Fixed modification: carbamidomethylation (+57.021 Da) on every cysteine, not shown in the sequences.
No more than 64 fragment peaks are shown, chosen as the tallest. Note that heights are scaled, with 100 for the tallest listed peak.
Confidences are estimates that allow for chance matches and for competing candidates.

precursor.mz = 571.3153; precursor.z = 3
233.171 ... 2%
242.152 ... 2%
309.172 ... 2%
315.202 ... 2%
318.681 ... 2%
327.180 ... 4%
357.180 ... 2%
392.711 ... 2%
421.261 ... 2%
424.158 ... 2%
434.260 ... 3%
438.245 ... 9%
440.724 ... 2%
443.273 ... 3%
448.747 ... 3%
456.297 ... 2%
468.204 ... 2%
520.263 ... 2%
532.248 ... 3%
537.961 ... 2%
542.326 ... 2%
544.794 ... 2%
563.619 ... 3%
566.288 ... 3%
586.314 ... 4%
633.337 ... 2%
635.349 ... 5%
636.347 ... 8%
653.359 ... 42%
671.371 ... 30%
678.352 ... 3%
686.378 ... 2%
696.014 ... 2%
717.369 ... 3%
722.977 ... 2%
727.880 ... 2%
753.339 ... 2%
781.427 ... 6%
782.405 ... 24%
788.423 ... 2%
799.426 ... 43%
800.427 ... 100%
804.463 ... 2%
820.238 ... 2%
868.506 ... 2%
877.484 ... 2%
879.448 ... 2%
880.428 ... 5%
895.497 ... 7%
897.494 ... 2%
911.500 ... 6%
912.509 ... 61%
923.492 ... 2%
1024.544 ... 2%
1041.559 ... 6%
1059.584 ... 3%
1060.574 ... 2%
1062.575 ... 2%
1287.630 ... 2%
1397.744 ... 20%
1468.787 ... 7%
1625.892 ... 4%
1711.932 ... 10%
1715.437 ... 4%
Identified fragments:
mz,ion
315.202,y3 +APK
542.326,y5 +NL
671.371,y6 +E
799.426,y7 +Q
912.509,y8 +L
1059.584,y9 +F
653.359,b5
327.180,b5²⁺
800.427,b6 +F
1041.559,b8 +LQ
1397.744,b11 +ENL
1468.787,b12 +A
781.427,y7-H2O
635.349,b5-H2O
782.405,b6-H2O
895.497,b7-H2O
448.747,b7-NH3²⁺
1024.544,b8-NH3
1711.932,precursor
Peptide candidates:
1) HTISK(hib)FLQENLAPK: very likely, 90%
PTMs: hydroxyisobutyrylation on K5 | Theoretical neutral mass: 1710.9305 Da | Backbone bonds with an ion: 7 of 13 | From protein: Isovaleryl-CoA dehydrogenase, mitochondrial (Ivd, Q9JHI5) | Protein positions: 52-65 | Precursor neutral mass: 1710.924 Da | Order not shown by the fragments: H1-K5, N10-L11, P13-K14

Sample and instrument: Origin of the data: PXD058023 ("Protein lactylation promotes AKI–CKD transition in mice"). The sample analysed here came from Mus musculus. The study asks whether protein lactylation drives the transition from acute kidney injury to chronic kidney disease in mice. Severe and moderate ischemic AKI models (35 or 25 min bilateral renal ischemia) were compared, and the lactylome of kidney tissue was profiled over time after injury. Conditions of this sample: material: kidney. Cleaved with trypsin. Instrument = timsTOF Pro. These are deconvoluted peaks, so an ion of higher charge, the precursor included, can appear at its 1+ m/z.